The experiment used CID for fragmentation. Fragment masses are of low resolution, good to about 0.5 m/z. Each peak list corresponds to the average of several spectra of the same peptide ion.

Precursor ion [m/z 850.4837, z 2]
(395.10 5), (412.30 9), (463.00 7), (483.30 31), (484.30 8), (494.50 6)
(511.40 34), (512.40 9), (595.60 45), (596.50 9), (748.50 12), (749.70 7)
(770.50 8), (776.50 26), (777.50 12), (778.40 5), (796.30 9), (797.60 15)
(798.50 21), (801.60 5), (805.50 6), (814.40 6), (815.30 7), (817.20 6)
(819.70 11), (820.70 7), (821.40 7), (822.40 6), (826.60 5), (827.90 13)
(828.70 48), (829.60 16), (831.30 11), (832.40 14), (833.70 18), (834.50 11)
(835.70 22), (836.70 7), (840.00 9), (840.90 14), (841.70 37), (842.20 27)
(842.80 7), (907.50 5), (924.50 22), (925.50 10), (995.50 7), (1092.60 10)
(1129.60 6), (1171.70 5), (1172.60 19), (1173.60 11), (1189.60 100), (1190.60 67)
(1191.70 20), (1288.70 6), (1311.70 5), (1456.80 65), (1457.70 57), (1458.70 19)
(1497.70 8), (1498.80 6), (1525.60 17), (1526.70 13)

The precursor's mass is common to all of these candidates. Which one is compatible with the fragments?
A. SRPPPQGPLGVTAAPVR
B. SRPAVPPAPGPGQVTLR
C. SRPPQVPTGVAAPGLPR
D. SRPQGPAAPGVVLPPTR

Answer: B
Tally of matched b and y ions: 5 for A, 15 for B, 2 for C and 2 for D.

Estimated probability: 0.99
Peaks accounted for: 770.50: y7 | 924.50: y9 | 463.00: y9++ | 995.50: y10 | 1092.60: y11 | 1189.60: y12 | 595.60: y12++ | 1288.70: y13 | 1456.80: y15 | 412.30: b4 | 511.40: b5 | 776.50: b8 | 1311.70: b14 | 1525.60: b16 | 907.50: y9-NH3 | 1171.70: y12-H2O | 1172.60: y12-NH3 | 395.10: b4-NH3 | 483.30: a5 | 748.50: a8 | 841.70: p-H2O++ | 512.40: b5 isotope | 777.50: b8 isotope | 925.50: y9 isotope | 1173.60: y12-NH3 isotope | 1190.60: y12 isotope | 1457.70: y15 isotope | 1526.70: b16 isotope